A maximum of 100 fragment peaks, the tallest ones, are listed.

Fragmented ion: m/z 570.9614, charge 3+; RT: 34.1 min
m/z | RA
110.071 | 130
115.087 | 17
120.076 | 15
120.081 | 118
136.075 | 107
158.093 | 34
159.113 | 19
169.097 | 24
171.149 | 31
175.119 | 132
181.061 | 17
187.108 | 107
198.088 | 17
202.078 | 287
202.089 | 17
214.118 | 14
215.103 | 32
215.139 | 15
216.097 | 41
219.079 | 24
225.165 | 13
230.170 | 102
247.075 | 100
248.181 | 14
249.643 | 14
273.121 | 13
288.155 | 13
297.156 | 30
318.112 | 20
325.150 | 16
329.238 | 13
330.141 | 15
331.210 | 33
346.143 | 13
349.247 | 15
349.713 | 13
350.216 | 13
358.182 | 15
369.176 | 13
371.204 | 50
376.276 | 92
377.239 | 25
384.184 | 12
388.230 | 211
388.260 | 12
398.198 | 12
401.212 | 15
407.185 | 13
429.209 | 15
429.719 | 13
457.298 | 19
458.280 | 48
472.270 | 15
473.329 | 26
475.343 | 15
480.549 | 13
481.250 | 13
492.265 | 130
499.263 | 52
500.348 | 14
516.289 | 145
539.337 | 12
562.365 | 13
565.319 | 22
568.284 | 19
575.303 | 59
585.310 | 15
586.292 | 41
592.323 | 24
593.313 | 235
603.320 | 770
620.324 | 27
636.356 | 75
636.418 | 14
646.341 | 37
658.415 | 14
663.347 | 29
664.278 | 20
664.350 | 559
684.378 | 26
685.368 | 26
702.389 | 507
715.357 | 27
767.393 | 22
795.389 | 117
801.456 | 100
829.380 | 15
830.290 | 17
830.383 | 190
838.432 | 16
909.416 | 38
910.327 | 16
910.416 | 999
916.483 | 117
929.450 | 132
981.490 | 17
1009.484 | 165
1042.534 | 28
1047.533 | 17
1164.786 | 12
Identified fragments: {"y1 +R": 175.12, "y3 +GV": 331.21, "y4 +G": 388.23, "y5 +Q": 516.29, "y6 +S": 603.32, "y7 +V": 702.39, "y8 +V": 801.46, "y9 +D": 916.48, "y10 +M": 1047.53, "b1 +[TMT6plex]-F": 377.24, "b2 +D": 492.27, "b3 +T": 593.31, "b4 +A": 664.35, "b5 +M": 795.39, "b6 +D": 910.42, "b7 +V": 1009.48, "y1-NH3": 158.09, "y4-NH3": 371.20, "y5-NH3": 499.26, "y6-H2O": 585.31, "y6-NH3": 586.29, "y7-H2O": 684.38, "y7-NH3": 685.37, "b3-H2O": 575.30, "b4-H2O": 646.34, "a1": 349.25, "a3": 565.32, "a4": 636.36, "a5": 767.39, "a7": 981.49, "int VS-CO": 159.11, "int VS-H2O": 169.10, "int VS": 187.11, "int SQ-H2O": 198.09, "int GGV": 214.12, "int DV": 215.10, "int SQ": 216.10, "int MD-CO": 219.08, "int MD": 247.08, "int SQG": 273.12, "int AMD": 318.11, "int SQGG": 330.14, "int MDV": 346.14, "imm F": 120.08, "cleaved tag": 230.17}
First choice: [TMT6plex]-FDTAMDVVSQGGVR - 99%
Modifications: a TMT 6/10/11-plex tag on the N-terminus
Error: +0.8 ppm
Explained intensity: 75%
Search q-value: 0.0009
Observed mass: 1709.862 Da

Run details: The analysed material came from Chryseobacterium sp. P567. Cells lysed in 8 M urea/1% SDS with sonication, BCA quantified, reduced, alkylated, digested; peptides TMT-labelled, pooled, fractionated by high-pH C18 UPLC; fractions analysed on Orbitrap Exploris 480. Experimental condition: strain: WX1; material: cells; time: 24 h; medium: doxycycline degradation medium. The protease here was trypsin. Mass spectrometer Orbitrap Exploris 480, fragmentation HCD.